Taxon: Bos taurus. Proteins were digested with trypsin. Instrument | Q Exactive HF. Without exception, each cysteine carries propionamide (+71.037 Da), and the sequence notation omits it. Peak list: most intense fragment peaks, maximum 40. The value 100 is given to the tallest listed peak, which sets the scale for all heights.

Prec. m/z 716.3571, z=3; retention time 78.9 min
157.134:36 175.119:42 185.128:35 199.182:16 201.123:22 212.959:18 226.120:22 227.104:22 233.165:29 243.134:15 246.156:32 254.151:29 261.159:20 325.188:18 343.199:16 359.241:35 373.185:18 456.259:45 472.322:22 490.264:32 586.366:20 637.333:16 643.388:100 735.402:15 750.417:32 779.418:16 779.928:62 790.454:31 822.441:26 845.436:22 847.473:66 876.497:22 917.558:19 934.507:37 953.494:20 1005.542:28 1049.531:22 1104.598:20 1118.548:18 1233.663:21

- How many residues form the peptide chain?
  Its length is 19 residues.

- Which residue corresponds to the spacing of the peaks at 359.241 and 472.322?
  Peak-to-peak difference 113.081; matches leucine or isoleucine (L/I), residue mass 113.084.

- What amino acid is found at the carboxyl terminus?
  Arginine [R].

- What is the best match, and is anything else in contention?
    DKYVFITGCDSGFGNLLAR | 98%

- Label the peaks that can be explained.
  175.119: y1+
246.156: y2+
359.241: y3+
472.322: y4+
586.366: y5+
643.388: y6+
790.454: y7+
847.473: y8+
934.507: y9+
1049.531: y10+
226.120: b2-H2O+
227.104: b2-NH3+

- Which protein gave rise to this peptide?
  Short-chain dehydrogenase/reductase family 9C member 7 (SDR9C7, A4IFM3), residues 25 to 43.

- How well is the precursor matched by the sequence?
  We calculate m/z 716.3579, so the error is -1.0 ppm.